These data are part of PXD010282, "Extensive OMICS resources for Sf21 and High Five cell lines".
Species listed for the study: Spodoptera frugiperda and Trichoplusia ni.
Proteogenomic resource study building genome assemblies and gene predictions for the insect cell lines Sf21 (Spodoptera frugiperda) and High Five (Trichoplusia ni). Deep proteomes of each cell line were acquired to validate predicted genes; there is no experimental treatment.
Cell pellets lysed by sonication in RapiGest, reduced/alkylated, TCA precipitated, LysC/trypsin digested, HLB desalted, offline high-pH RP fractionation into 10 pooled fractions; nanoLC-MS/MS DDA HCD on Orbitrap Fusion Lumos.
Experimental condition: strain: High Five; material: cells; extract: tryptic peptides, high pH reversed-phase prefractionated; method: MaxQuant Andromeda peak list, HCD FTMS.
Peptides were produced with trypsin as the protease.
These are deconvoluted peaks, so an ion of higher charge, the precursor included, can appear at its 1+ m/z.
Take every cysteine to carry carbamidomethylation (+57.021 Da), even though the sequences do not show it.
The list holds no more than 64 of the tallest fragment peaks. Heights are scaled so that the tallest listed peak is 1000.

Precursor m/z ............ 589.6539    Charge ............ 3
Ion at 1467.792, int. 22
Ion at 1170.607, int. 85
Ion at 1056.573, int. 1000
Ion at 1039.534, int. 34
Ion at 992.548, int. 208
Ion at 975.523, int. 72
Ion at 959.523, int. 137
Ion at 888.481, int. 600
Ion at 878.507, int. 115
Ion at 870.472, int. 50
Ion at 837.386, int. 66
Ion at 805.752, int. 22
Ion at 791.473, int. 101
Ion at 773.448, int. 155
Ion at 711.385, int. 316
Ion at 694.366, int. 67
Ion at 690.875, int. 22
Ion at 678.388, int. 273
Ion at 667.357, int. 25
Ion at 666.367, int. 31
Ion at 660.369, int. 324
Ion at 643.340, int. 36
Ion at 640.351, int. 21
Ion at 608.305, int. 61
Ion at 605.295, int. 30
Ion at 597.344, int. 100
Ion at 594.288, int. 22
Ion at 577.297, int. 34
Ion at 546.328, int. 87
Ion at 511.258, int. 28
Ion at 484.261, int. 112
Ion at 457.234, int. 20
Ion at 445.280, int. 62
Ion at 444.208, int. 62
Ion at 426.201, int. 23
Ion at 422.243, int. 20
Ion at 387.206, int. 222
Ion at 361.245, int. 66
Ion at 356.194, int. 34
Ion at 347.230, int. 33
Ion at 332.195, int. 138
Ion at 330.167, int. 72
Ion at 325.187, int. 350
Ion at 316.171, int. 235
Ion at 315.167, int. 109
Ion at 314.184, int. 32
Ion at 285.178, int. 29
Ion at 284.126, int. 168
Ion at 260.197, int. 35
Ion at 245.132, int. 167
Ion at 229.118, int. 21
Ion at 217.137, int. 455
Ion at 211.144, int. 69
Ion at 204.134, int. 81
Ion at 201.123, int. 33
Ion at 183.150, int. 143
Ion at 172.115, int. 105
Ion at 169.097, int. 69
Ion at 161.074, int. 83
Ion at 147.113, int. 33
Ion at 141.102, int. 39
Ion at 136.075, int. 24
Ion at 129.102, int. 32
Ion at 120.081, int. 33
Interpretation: MLAAPINPADINTIQGK
Match probability: 0.99
Calculated mass: 1765.9397 Da; Error: +0.1 ppm; Cleavages seen: 15 of 16; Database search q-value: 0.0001; Precursor neutral mass: 1765.940 Da; Residues whose order the peaks leave open: M1-L2
Fragment assignments: 1056.573 (y10), 888.481 (y8), 217.137 (a2), 325.187 (int. PIN), 660.369 (y6), 711.385 (b7), 316.171 (b3), 387.206 (b4), 284.126 (int. PAD), 245.132 (b2), 773.448 (y7), 183.150 (int. PI-CO), 332.195 (y3), 959.523 (y9), 484.261 (b5), 315.167 (y3-NH3), 597.344 (b6), 546.328 (y5), 1170.607 (y11), 204.134 (y2), 211.144 (int. PI), 169.097 (int. AP), 694.366 (b7-NH3), 444.208 (int. DINT), 445.280 (y4), 608.305 (int. PINPAD), 870.472 (y8-H2O), 141.102 (int. AP-CO), 643.340 (y6-NH3), 577.297 (y11-NH3(2+)), 1039.534 (y10-NH3), 147.113 (y1), 201.123 (int. DI-CO), 129.102 (y1-H2O), 314.184 (y3-H2O), 690.875 (y13(2+)), 229.118 (int. DI), 422.243 (int. PINP)